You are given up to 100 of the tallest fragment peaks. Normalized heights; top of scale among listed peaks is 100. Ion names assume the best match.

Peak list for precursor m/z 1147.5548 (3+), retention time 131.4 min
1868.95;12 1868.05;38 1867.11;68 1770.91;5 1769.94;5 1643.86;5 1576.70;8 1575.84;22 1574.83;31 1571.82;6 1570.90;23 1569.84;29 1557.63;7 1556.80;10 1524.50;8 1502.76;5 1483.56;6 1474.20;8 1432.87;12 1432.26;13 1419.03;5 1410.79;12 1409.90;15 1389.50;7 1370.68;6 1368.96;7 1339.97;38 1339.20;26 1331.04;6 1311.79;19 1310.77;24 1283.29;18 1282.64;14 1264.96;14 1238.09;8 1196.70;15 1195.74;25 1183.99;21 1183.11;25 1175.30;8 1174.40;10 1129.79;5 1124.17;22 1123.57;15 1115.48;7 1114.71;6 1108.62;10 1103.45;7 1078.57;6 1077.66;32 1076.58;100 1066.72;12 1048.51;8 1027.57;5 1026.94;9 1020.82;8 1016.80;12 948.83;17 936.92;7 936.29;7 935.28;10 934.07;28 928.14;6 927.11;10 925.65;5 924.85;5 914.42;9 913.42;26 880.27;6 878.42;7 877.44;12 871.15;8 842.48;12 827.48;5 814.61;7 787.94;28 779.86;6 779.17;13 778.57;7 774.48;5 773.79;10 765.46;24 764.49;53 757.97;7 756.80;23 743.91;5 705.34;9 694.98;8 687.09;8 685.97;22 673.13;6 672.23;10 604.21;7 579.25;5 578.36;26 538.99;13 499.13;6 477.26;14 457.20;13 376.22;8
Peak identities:
376.22  y1
457.20  b6++
477.26  a2 or y2
538.99  b7++
578.36  y3
579.25  y3 M+1
694.98  b10++
705.34  b4
764.49  y4
765.46  y4 M+1
787.94  b11++
827.48  b12-H2O++
842.48  b5
871.15  b13-H2O++
880.27  b13++
913.42  b6
914.42  b6 M+1
934.07  y14++
1016.80  b15++
1026.94  y15++ or y24-H2O+++
1076.58  b7
1108.62  y7
1114.71  b17-H2O++
1123.57  b17++
1183.11  y18++
1195.74  y8
1196.70  y8 M+1
1238.09  b19-H2O++
1264.96  y19++
1282.64  b20++
1310.77  y9
1311.79  y9 M+1
1339.20  b21++
1368.96  y21++
1370.68  b10-H2O
1409.90  y10
1410.79  y10 M+1
1432.26  b22++
1556.80  b11-H2O
1557.63  b11-H2O M+1
1569.84  y11
1570.90  y11 M+1
1574.83  b11
1575.84  b11 M+1
1769.94  y13
1770.91  y13 M+1
1867.11  y14
1868.05  y14 M+1
Peptide candidates:
1. [TMT6plex]-DC[Carbamidomethyl]VTHAYPNTWPSLC[Carbamidomethyl]VDSC[Carbamidomethyl]ALWTTK[TMT6plex] - very high, 99%
Molecular formula: C146[13C]8H232N36[15N]2O45S3 | Monoisotopic mass: 3439.6405 Da | Error: +0.6 ppm | Intensity explained: 63% | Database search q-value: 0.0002 | Protein: Tenascin (PAPYR_951, A0ABQ8UT77) | Position in protein: 2226-2250 | Observed mass: 3439.643 Da

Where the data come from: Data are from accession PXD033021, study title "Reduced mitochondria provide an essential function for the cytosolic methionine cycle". Species sampled: Paratrimastix pyriformis. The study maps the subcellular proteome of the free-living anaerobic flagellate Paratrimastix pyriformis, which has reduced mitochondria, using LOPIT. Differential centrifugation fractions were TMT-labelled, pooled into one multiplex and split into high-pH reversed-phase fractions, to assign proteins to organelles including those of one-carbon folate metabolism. Experimental condition: material: cells; tmt channels: differential centrifugation subcellular fractions (LOPIT). Digestion: trypsin. Measured on Orbitrap Fusion (CID). Expect fragment mass errors of up to 0.5 m/z.